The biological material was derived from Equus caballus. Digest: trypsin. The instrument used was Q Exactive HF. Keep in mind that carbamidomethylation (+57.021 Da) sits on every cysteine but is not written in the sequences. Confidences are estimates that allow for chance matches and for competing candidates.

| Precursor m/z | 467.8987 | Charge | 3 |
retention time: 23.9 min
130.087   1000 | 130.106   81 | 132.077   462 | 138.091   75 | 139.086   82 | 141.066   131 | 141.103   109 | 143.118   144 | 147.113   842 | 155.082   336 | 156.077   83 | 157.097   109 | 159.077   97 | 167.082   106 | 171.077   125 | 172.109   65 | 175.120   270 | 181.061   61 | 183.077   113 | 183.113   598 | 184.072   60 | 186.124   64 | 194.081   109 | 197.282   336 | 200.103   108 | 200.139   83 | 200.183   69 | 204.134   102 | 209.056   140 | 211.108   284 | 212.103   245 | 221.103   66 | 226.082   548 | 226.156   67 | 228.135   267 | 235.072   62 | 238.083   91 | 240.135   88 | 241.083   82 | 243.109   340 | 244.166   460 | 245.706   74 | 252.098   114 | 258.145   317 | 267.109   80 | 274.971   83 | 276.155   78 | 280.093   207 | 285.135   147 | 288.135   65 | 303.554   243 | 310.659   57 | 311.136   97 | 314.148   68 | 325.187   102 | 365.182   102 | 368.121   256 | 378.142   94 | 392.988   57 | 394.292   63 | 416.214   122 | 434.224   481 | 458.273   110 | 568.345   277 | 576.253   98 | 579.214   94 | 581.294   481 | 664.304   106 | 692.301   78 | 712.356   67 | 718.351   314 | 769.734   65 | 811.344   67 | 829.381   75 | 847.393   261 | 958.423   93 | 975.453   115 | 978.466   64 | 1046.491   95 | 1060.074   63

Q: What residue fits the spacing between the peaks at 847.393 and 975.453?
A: The gap comes to 128.060. The residue that fits is glutamine (Q), residue mass 128.059.

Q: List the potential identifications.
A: LNQAQEHFGTEK
Estimated confidence: 99%

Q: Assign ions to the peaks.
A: {"y1-NH3+": 130.087, "y1+": 147.113, "a2+": 200.139, "b2-NH3+": 211.108, "b2+": 228.135, "y2-H2O+": 258.145, "y2+": 276.155, "int NQA": 314.148, "y4-H2O+": 416.214, "y4+": 434.224, "y5+": 581.294, "y6+": 718.351, "y7-H2O+": 829.381, "y7+": 847.393, "y8-NH3+": 958.423, "y8+": 975.453, "y9+": 1046.491}

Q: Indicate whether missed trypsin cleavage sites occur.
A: No missed cleavages.

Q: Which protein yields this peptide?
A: Serotransferrin (TF, P27425), residues 288 to 299 (other genes whose proteins hold it: 1).

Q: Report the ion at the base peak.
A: m/z 130.087 is labelled y1-NH3+, which refers to the last residue (K), charge 1+ after loss of ammonia.

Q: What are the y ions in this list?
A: y1, y2, y4, y5, y6, y7, y8 and y9.